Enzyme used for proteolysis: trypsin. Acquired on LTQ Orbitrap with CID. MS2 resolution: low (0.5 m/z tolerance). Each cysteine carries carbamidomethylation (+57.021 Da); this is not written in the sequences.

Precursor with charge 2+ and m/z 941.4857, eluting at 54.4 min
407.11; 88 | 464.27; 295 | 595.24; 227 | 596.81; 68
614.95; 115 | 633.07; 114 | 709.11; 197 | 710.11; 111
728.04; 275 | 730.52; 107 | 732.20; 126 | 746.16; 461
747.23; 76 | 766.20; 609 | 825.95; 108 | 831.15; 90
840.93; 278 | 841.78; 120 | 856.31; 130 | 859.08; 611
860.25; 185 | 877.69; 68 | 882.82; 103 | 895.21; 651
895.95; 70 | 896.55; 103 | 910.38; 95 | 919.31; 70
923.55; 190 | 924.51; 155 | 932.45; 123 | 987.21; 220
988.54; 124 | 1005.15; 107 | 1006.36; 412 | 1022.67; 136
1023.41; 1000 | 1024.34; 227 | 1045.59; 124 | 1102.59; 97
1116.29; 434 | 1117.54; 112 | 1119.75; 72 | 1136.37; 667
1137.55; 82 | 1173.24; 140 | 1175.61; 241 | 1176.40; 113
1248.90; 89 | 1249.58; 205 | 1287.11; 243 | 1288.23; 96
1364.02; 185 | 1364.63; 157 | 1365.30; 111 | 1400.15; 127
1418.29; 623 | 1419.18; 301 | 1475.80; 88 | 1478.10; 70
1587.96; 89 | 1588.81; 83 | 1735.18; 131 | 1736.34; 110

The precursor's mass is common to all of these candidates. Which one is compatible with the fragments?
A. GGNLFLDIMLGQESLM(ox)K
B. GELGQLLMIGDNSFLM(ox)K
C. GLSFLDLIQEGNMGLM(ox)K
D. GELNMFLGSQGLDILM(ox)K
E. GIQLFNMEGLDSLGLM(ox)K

C fits best.

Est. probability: 90%
Peak assignments:
407.11 → y(3)
464.27 → y(4)
595.24 → y(5)
709.11 → y(6)
766.20 → y(7)
895.21 → y(8)
1023.41 → y(9)
1136.37 → y(10)
1249.58 → y(11)
1364.63 → y(12)
856.31 → y(15)++
633.07 → b(6)
746.16 → b(7)
859.08 → b(8)
987.21 → b(9)
1116.29 → b(10)
1418.29 → b(13)
1475.80 → b(14)
1006.36 → y(9)-NH3
728.04 → b(7)-H2O
932.45 → p-H2O++
710.11 → y(6) 13C
747.23 → b(7) 13C
860.25 → b(8) 13C
1024.34 → y(9) 13C
1137.55 → y(10) 13C
1419.18 → b(13) 13C